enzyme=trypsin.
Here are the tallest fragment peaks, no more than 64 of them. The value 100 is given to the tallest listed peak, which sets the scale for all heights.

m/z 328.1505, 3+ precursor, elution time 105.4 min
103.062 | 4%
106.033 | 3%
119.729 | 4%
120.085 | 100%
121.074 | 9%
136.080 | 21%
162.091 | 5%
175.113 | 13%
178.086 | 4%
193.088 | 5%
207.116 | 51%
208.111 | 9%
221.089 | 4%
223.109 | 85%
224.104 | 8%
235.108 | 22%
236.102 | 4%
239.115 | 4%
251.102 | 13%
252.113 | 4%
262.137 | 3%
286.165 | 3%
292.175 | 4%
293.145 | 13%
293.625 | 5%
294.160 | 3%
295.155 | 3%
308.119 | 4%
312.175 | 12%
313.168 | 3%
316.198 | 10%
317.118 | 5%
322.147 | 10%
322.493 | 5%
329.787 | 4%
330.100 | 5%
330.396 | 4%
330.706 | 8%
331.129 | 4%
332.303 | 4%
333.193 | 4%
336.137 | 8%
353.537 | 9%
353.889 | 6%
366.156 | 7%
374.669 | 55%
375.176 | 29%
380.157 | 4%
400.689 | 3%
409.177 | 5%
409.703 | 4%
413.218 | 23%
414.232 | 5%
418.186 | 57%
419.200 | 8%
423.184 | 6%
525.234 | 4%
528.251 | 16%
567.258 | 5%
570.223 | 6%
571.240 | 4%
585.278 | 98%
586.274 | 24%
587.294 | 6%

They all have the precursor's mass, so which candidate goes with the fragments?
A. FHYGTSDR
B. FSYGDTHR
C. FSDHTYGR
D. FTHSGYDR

Answer B: FSYGDTHR. The matched b and y ions number 2 for A, 11 for B, 4 for C and 2 for D.

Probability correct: 0.99
Fragment ions:
y1: 175.113
y2: 312.175
y3: 413.218
y3²⁺: 207.116
y4: 528.251
y5: 585.278
y5²⁺: 293.145
y6²⁺: 374.669
y7²⁺: 418.186
b2: 235.108
b5: 570.223
y2-NH3: 295.155
y5-H2O: 567.258
y6-NH3²⁺: 366.156
y7-H2O²⁺: 409.177
b3-H2O: 380.157
a1: 120.085
prec-H2O³⁺: 322.147
int. YG: 221.089
int. SY-CO: 223.109
int. TH: 239.115
int. SY: 251.102
int. SYG: 308.119
y6²⁺ 13C: 375.176
y5 13C: 586.274